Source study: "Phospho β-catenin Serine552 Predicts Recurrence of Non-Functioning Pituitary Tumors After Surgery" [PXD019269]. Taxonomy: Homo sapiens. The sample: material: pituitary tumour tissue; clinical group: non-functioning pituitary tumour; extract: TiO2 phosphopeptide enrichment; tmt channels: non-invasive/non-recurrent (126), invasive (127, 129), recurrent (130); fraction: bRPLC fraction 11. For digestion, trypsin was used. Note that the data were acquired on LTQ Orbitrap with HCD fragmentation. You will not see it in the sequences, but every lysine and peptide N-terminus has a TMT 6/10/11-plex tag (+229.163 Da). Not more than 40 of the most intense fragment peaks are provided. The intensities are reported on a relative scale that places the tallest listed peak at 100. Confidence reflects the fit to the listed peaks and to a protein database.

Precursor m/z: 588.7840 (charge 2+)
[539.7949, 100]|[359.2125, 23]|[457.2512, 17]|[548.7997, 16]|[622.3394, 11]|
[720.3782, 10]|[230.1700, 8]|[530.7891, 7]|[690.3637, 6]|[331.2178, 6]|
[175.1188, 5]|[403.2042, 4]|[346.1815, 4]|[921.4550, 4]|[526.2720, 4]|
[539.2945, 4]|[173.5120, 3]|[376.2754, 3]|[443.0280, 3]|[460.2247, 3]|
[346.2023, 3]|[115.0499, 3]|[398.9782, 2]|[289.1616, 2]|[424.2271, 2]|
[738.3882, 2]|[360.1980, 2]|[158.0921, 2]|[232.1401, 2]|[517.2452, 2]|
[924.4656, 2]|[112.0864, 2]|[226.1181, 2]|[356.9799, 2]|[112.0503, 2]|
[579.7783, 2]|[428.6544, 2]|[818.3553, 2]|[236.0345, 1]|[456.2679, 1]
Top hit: EPPS[Phospho]PQGR (99%)
PTMs: phosphorylation on S4 | Precursor mass error: -0.4 ppm | Matched intensity: 71% | Bond coverage: 6 of 7 | Protein: MAP kinase-activating death domain protein (MADD, Q8WXG6) | Position in protein: 927-934 | Stretches of unproven order: P3-S4
Annotation: precursor-H3PO4++ at 539.7949, b(1) at 359.2125, y(4) at 457.2512, b(4)-H3PO4 at 622.3394, y(7)-H3PO4 at 720.3782, tag ion at 230.1700, a(1) at 331.2178, y(1) at 175.1188, y(5)-H3PO4 at 526.2720, y(3) at 360.1980, y(1)-NH3 at 158.0921, y(2) at 232.1401, imm. R-NH3 at 112.0864, int(PQ) at 226.1181, precursor-H2O++ at 579.7783, y(7) at 818.3553, b(2) at 456.2679